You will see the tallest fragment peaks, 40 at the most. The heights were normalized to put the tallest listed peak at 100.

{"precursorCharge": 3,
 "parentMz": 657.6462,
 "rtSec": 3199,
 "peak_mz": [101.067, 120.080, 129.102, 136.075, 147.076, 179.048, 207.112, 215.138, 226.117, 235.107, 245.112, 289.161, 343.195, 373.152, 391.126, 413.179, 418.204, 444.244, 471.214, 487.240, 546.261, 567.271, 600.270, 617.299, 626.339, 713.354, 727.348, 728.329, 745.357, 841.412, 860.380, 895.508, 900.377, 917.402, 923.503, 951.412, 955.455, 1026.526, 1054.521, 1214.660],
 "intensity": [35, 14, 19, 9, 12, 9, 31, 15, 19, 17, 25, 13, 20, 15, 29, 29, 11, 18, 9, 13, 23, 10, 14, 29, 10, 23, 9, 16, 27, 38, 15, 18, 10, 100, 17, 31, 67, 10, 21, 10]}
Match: ANEREIQNVGDQAQENR - 0.99
Mods: none
Chemical formula: C77H127N29O32
Calculated monoisotopic mass: 1969.9202 Da
Precursor error: -1.7 ppm
Intensity explained: 50%
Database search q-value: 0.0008
Interpreted peaks: 917.40 -> y8, 955.46 -> b8, 841.41 -> b7, 617.30 -> y5, 745.36 -> y6, 546.26 -> y4, 713.35 -> b6, 1054.52 -> b9, 728.33 -> y6-NH3, 860.38 -> y7, 600.27 -> b5, 289.16 -> y2, 418.20 -> y3, 1026.53 -> a9, 900.38 -> y8-NH3, 727.35 -> y6-H2O

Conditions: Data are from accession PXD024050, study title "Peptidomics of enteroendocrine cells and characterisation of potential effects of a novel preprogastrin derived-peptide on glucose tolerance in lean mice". Biological source: Mus musculus. A protease was not used on the sample before the peptides were measured. The mass spectrometer was Q Exactive.